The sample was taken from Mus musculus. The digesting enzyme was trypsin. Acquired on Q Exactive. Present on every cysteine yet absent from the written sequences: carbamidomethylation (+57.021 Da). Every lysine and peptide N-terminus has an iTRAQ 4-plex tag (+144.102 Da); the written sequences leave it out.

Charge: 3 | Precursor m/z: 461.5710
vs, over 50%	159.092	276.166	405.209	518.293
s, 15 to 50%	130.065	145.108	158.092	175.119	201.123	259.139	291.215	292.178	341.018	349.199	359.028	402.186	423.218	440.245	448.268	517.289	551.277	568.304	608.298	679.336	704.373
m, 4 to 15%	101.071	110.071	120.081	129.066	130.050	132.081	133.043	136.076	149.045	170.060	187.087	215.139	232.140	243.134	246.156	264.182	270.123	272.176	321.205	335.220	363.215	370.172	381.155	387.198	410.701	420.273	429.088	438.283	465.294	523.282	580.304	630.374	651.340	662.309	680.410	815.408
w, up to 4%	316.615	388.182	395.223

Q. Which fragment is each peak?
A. 101.07 -> immonium Q, 120.08 -> immonium F, 145.11 -> tag ion, 158.09 -> y1-NH3, 159.09 -> immonium W, 175.12 -> y1, 215.14 -> internal LE-CO, 243.13 -> internal LE, 259.14 -> y2-NH3, 264.18 -> a1, 276.17 -> y2, 292.18 -> b1, 387.20 -> y3-H2O, 388.18 -> y3-NH3, 395.22 -> a2, 405.21 -> y3, 423.22 -> b2, 518.29 -> y4, 523.28 -> a3, 551.28 -> b3, 651.34 -> a4, 662.31 -> b4-NH3, 679.34 -> b4, 704.37 -> y5, 815.41 -> y6-NH3

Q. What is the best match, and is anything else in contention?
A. FMQQWLETR - 99%